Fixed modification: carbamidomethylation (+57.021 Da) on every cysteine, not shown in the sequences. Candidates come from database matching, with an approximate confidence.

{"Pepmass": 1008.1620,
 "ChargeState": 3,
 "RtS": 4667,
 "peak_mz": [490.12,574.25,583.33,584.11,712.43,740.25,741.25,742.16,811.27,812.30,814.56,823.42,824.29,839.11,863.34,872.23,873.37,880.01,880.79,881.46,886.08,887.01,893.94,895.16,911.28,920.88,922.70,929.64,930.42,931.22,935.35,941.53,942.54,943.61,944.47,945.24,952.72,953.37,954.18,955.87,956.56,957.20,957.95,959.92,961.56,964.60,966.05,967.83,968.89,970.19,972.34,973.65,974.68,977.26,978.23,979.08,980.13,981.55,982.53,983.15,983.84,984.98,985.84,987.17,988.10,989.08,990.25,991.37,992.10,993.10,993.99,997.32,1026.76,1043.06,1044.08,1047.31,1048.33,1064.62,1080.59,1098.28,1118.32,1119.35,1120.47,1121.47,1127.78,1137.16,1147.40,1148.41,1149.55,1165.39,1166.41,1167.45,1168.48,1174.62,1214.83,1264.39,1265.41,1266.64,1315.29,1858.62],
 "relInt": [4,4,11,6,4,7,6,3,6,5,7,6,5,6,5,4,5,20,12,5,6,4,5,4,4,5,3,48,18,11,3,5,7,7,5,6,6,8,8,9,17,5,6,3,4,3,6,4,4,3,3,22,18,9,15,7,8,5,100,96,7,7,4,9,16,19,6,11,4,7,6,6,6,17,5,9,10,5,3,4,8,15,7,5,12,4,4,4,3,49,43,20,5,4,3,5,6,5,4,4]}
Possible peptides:
1) VTM[Oxidation]GGQCIALAPDDSLLVPAGTSYVWER [strong]
PTMs: oxidation on M3
Formula: C132H208N34O43S2
Intensity explained: 22%
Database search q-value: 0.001
Neutral mass: 3021.464 Da
Interpreted peaks: y3+ (490.12), y10+ (1165.39), y10++ (583.33), y20++ (1080.59), y21++ (1137.16), b8+ (863.34), b10+ (1047.31), b11+ (1118.32), b16++ (823.42), b17++ (880.01), b18++ (929.64), b19++ (978.23), y10+ isotope (1166.41)

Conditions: The sample: material: liver. The sample was digested using trypsin. Fragmented by CID. The fragment scans are low resolution (about ±0.5 m/z).